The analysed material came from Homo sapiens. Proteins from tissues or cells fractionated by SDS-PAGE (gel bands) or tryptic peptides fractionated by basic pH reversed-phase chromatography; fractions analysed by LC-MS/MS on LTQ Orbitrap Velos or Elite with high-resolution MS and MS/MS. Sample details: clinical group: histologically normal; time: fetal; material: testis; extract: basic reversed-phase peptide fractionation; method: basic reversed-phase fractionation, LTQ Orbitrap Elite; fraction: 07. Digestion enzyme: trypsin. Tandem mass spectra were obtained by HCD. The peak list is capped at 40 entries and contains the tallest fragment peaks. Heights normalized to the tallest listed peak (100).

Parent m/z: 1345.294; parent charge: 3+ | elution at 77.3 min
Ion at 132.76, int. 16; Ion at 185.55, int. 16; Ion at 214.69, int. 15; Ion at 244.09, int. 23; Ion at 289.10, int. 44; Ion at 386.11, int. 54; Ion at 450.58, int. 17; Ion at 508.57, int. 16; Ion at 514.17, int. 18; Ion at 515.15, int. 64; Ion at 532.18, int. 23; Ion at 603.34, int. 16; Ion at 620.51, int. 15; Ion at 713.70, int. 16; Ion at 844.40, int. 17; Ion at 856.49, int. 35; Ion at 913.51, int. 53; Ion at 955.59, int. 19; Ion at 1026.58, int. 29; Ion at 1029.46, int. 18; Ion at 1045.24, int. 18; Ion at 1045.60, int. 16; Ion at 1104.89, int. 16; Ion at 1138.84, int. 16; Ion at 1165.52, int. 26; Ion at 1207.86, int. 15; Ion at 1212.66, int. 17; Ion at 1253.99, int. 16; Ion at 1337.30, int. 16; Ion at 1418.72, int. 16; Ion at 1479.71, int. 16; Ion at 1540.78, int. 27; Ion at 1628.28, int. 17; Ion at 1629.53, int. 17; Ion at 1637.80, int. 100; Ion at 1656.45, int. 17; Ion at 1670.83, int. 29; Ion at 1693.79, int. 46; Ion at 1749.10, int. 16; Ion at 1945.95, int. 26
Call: QC[Carbamidomethyl]NEVEPGYYFATLDHYLYEAEEAN[Deamidated]LGPGVSIVER, fair; QC[Carbamidomethyl]NEVEPGYYFATLDHYLYEAEEANLGPGVSIVER at M+1, speculative
From protein: Laminin subunit beta-1 (LAMB1, P07942)
Labelled peaks, assuming the first: internal-NE = 244.09, b2 = 289.10, b3-NH3 = 386.11, b4-H2O = 514.17, b4-NH3 = 515.15, b4 = 532.18, y5 = 603.34, y8 = 856.49, y9 = 913.51, y10 = 1026.58, y12 = 1212.66, y29^2 = 1637.80, y16 = 1670.83, y30-NH3^2 = 1693.79